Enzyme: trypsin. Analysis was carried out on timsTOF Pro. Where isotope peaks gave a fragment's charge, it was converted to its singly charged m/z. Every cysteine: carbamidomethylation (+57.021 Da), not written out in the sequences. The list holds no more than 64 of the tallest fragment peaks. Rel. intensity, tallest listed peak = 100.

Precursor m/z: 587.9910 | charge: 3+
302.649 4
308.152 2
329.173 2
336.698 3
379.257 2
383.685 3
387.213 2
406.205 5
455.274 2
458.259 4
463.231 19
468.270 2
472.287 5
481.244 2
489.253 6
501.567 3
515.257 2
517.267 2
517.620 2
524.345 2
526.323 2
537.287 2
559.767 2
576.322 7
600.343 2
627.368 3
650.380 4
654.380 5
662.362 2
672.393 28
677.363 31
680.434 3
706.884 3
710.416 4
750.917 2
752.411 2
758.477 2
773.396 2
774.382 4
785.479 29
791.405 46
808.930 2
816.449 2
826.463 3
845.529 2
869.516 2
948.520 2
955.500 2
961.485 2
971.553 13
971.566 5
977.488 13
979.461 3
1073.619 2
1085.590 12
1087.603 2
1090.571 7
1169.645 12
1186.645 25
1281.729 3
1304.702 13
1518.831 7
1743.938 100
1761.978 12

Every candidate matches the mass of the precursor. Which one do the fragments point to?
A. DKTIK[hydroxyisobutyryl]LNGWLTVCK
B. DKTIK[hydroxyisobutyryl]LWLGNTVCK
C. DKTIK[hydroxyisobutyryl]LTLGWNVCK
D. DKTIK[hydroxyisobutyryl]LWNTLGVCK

Final answer: D, DKTIK[hydroxyisobutyryl]LWNTLGVCK.

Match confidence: probable, 90%
Marked peaks:
y7: 791.41
y6: 677.36
b6: 785.48
b5: 672.39
b9: 1186.65
y4: 463.23
b7: 971.55
y8: 977.49
y10: 1304.70
b8: 1085.59
y9: 1090.57
y12: 1518.83
y5: 576.32
y8++: 489.25
b5-H2O: 654.38
y3: 406.21
b4: 458.26
y7-NH3: 774.38
b10-H2O: 1281.73
b5++: 336.70
y12-H2O++: 750.92
y7-H2O: 773.40
int. LWNT: 515.26